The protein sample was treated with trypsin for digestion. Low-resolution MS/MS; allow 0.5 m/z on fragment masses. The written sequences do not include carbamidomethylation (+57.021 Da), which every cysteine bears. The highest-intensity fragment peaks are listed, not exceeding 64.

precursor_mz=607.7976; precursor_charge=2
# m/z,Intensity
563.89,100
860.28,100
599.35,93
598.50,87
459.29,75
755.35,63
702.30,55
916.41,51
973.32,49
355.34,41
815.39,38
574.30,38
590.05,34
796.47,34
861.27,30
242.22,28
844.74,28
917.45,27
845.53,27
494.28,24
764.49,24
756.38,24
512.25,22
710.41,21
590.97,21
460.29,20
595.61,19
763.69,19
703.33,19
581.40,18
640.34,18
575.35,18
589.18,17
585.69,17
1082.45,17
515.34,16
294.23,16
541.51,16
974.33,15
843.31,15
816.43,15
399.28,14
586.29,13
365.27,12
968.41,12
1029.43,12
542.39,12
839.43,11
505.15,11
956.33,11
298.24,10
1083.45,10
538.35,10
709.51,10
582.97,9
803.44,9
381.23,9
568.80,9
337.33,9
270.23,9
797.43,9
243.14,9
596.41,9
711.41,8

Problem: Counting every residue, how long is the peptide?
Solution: Residues: 10.

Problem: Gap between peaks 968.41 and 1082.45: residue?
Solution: The two peaks differ by 114.04; this matches asparagine (N), residue mass 114.04.

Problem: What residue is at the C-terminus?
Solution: That is asparagine (N).

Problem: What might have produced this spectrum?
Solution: IKIPEEEENN
How sure: 99%

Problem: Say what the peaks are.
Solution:
- 505.15: y4
- 860.28: y7
- 973.32: y8
- 242.22: b2
- 355.34: b3
- 581.40: b5
- 710.41: b6
- 839.43: b7
- 968.41: b8
- 1082.45: b9
- 843.31: y7-NH3
- 337.33: b3-H2O
- 598.50: p-H2O++
- 711.41: b6 iso1
- 861.27: y7 iso1
- 974.33: y8 iso1

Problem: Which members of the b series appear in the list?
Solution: b2, b3, b5, b6, b7, b8 and b9.

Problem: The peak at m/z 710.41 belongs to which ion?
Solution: m/z: 710.41 | Ion: b6 | Description: the first 6 residues (IKIPEE), charge 1+